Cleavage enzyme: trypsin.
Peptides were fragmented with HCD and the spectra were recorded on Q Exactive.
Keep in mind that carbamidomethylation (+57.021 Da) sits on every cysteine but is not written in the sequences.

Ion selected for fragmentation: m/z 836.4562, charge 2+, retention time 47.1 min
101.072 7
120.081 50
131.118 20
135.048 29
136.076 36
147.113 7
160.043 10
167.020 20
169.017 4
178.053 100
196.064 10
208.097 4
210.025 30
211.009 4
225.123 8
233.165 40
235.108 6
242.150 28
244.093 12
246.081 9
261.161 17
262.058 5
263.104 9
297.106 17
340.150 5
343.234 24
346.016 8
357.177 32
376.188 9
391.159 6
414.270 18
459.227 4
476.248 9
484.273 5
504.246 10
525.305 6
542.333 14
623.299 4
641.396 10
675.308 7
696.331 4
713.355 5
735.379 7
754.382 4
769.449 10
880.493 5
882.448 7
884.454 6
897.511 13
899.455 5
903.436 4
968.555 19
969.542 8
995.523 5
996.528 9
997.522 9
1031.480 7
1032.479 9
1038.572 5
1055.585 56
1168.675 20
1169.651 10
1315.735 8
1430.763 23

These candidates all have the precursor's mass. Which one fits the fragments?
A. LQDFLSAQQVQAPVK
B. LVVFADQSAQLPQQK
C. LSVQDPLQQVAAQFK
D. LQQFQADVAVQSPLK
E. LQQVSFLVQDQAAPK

A fits best. Matched b and y fragment ions: 15 for A, 1 for B, 1 for C, 3 for D and 4 for E.

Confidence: confident, 99%
Identified fragments:
147.113 → y1
343.234 → y3
414.270 → y4
542.333 → y5
641.396 → y6
769.449 → y7
897.511 → y8
968.555 → y9
1055.585 → y10
1168.675 → y11
1315.735 → y12
1430.763 → y13
242.150 → b2
357.177 → b3
504.246 → b4
525.305 → y5-NH3
880.493 → y8-NH3
225.123 → b2-NH3
340.150 → b3-NH3
476.248 → a4
233.165 → int. FL-CO
235.108 → int. DF-CO
244.093 → int. QD
261.161 → int. FL
263.104 → int. DF
376.188 → int. DFL
391.159 → int. QDF
101.072 → Imm-Q
120.081 → Imm-F